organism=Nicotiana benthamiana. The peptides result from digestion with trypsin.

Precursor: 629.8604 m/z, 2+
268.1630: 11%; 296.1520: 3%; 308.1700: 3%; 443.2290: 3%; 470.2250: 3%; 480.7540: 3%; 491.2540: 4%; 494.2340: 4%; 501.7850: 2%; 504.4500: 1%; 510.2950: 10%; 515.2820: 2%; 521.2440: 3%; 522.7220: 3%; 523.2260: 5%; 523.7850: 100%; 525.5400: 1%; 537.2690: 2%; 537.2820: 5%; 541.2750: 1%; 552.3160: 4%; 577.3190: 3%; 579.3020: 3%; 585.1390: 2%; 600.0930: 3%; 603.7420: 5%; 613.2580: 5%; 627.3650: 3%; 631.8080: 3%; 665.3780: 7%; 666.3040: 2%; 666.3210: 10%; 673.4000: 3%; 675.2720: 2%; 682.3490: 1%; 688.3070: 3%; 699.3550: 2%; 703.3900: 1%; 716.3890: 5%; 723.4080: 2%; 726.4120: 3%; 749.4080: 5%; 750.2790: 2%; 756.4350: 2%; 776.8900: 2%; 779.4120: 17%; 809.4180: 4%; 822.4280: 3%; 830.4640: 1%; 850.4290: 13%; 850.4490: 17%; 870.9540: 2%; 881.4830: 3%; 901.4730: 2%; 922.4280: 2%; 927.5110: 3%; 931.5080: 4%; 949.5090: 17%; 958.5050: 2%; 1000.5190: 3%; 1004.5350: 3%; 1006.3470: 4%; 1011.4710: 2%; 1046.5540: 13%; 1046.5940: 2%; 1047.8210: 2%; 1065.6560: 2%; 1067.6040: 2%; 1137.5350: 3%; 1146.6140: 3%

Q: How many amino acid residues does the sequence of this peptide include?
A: It has 12 residues.

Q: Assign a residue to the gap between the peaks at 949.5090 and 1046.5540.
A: Here the gap is 97.0450, a match for proline (P) with its residue mass of 97.0528.

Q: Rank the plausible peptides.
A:
1. LVPVALEGSAFR (very strong)

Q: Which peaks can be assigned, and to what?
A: int PVALE = 510.2950 | y10-NH3²⁺ = 515.2820 | y10²⁺ = 523.7850 | y5 = 537.2820 | y6 = 666.3210 | y7 = 779.4120 | y8 = 850.4490 | y9-H2O = 931.5080 | y9 = 949.5090 | y10 = 1046.5540

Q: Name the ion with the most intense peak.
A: You are looking at y10²⁺ at m/z 523.7850, which corresponds to the last 10 residues (PVALEGSAFR), charge 2+.

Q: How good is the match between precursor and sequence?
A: Calculated m/z: 629.8613; error: -1.5 ppm.

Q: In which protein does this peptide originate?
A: ATP-dependent zinc metalloprotease FTSH 5, chloroplastic-like (LOC104220734, A0A1U7W6T7, Nicotiana sylvestris), residues 182 to 193 (not unique: other genes encoding it, 2).

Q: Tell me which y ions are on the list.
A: y5, y6, y7, y8, y9 and y10.